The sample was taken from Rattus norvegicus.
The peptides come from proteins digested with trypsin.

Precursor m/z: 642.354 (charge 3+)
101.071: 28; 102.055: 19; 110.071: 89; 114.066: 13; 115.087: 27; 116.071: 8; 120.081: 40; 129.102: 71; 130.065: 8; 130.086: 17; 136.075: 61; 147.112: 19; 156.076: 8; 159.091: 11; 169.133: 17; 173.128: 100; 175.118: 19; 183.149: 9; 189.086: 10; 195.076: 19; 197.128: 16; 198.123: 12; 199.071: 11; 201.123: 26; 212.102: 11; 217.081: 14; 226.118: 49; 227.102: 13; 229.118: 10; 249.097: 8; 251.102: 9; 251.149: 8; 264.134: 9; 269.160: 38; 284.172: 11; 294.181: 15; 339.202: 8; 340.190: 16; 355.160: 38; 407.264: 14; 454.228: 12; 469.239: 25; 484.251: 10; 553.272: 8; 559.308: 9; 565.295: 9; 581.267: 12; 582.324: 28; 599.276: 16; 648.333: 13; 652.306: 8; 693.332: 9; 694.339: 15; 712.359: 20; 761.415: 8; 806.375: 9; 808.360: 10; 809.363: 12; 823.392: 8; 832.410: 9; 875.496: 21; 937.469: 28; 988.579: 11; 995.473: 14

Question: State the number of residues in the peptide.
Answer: 17 residues in total.

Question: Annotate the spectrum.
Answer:
269.16  y(2)
484.25  y(4)
599.28  y(5)
712.36  y(6)
937.47  y(8)
469.24  y(8)^2
582.32  b(5)
340.19  b(6)^2
875.50  b(8)
988.58  b(9)
251.15  y(2)-18
581.27  y(5)-18
823.39  y(7)-17
565.30  b(5)-17
294.18  internal-PPV
339.20  internal-LPQ
355.16  internal-PEQ
407.26  internal-PPVL
454.23  internal-VPEQ
648.33  internal-PEQPPV
101.07  immonium Q
102.06  immonium E
110.07  immonium H

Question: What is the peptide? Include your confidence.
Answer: KVPEQPPVLPQLDSQHL
Certainty: very strong, 99%

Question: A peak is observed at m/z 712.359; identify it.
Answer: m/z 712.359, ion y(6), the last 6 residues (LDSQHL), charge 1+.

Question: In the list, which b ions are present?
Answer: b5, b6, b8 and b9.

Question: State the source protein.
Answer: Nucleobindin-1 (Nucb1, Q63083), residues 443 to 459.

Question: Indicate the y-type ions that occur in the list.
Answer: y2, y4, y5, y6 and y8.